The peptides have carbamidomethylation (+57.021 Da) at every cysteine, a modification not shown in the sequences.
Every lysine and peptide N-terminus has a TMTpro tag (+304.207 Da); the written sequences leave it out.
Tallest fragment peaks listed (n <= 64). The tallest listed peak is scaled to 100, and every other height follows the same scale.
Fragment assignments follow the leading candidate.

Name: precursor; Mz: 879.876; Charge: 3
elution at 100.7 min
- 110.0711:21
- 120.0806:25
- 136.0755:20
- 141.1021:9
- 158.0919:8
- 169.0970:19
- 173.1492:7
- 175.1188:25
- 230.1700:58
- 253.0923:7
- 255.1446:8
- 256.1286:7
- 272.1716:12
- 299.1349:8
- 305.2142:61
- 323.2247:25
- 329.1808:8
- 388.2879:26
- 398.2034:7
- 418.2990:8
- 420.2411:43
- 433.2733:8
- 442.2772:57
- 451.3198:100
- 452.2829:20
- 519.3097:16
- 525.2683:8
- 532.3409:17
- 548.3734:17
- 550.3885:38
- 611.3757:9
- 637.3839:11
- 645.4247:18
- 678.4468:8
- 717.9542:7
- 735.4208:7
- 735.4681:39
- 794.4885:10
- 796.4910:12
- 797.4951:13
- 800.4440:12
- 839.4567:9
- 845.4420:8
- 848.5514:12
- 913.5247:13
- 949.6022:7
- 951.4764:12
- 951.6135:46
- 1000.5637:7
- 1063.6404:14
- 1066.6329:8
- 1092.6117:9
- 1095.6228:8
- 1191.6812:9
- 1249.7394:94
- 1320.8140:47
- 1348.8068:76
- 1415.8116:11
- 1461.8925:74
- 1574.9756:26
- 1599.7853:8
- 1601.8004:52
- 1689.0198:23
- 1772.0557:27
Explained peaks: PSN internal at 299.1349, intact tag at 305.2142, INT internal at 329.1808, PSNV internal at 398.2034, b1 at 420.2411, y1 at 451.3198, b2 at 519.3097, y2 at 550.3885, y3 at 678.4468, y4 at 735.4681, y5 at 848.5514, y6 at 949.6022, b3 at 951.6135, y7 at 1063.6404, b6 at 1249.7394, a7 at 1320.8140, b7 at 1348.8068, b8 at 1461.8925, b9 at 1574.9756, b10 at 1689.0198, b11-18 at 1772.0557
Match: DVKPSNVLINTLGQVK, 99%
Modified residues: only the fixed ones
Molecular formula: C100[13C]21H208N24[15N]6O33
Calculated mass: 2636.6047 Da
Share of listed intensity explained: 54%
Cleavages seen: 13 of 15
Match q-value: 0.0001
Order not fixed by the main ion series: P4-N6

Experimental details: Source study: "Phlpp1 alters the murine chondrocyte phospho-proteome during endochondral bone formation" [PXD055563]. The sample originates from Mus musculus. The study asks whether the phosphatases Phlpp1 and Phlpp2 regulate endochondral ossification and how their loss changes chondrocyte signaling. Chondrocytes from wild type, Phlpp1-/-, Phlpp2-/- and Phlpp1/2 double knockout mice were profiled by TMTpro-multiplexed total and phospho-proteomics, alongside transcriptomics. Cleaved with trypsin. MS/MS acquired on Orbitrap Fusion Lumos.